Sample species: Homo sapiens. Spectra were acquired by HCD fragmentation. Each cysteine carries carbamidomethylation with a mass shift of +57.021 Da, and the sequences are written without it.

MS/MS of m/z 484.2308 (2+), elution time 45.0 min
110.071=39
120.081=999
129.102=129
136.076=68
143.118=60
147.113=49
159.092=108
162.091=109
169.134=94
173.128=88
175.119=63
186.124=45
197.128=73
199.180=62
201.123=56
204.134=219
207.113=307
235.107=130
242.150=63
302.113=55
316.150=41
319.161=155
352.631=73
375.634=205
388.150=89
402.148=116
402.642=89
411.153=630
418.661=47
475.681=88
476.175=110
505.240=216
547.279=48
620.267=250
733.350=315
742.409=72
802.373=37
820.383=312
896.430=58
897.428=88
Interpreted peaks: 147.11 [y1], 204.13 [y2], 319.16 [y3], 505.24 [y4], 620.27 [y5], 733.35 [y6], 820.38 [y7], 235.11 [b2], 129.10 [y1-18], 186.12 [y2-18], 802.37 [y7-18], 207.11 [a2], 173.13 [internal SL-28], 201.12 [internal SL], 302.11 [internal DW], 316.15 [internal SLD], 120.08 [immonium F], 159.09 [immonium W]
Top candidate: FSLDWDGK (confident, 99%)
Monoisotopic mass: 966.4447 Da; Error: +2.4 ppm; Cleavages seen: 7 of 7; From protein: FAD-dependent oxidoreductase domain-containing protein 1 (FOXRED1, Q96CU9)